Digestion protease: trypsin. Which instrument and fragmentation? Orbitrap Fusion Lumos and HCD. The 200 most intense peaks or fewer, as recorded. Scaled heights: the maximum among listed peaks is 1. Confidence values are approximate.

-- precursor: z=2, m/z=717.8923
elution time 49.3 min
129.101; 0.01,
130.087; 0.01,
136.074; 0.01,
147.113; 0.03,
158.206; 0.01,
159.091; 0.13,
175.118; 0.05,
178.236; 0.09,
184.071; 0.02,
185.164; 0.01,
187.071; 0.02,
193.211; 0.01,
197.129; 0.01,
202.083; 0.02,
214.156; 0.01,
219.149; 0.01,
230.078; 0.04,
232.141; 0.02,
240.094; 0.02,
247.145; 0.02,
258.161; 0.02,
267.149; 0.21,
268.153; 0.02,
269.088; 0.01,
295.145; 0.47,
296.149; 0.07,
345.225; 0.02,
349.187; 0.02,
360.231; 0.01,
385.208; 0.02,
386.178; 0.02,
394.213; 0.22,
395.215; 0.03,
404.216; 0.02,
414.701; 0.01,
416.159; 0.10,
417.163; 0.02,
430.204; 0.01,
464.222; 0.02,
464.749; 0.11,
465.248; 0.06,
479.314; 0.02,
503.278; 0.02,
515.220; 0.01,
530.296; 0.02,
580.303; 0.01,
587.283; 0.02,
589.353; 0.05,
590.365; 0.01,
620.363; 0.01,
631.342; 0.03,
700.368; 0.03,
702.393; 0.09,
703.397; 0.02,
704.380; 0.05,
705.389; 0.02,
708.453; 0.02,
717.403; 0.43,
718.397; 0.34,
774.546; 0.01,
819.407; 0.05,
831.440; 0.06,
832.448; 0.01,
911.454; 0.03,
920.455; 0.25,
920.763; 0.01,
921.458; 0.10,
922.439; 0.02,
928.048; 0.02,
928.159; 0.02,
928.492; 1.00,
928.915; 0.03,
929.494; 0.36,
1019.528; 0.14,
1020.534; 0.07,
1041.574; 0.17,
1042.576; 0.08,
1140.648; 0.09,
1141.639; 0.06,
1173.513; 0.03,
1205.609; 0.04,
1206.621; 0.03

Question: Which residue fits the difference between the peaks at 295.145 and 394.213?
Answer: The gap amounts to 99.068; the matching residue is valine (V) at residue mass 99.068.

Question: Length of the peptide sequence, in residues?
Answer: 12 residues in total.

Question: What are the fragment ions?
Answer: y1 +R = 175.118, y4 +NQL = 530.296, y5 +T = 631.342, y6 +A = 702.393, y7 +E = 831.440, y8 +P = 928.492, y8++ = 464.749, y9 +L = 1041.574, y10 +V = 1140.648, b2 +FF = 295.145, b3 +V = 394.213, b9 = 1019.528, y8-NH3 = 911.454, a2 = 267.149, internal-FV-CO = 219.149, internal-FV = 247.145, internal-FVL = 360.231, a2 isotope = 268.153, b2 isotope = 296.149, b3 isotope = 395.215, y8++ isotope = 465.248, y6 isotope = 703.397, y7 isotope = 832.448, y8 isotope = 929.494, b9 isotope = 1020.534, y9 isotope = 1042.576

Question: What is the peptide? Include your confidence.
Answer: FFVLPEATNQLR
Match confidence: high
Probable co-eluting peptide: NDWVTDDMILGR, 2+, precursor 717.84. Ions: b2 = 230.078, y2 = 232.141, y3 = 345.225, b3 = 416.159, y5 = 589.353, y6 = 704.380, y7 = 819.407, y8 = 920.455, y10 = 1205.609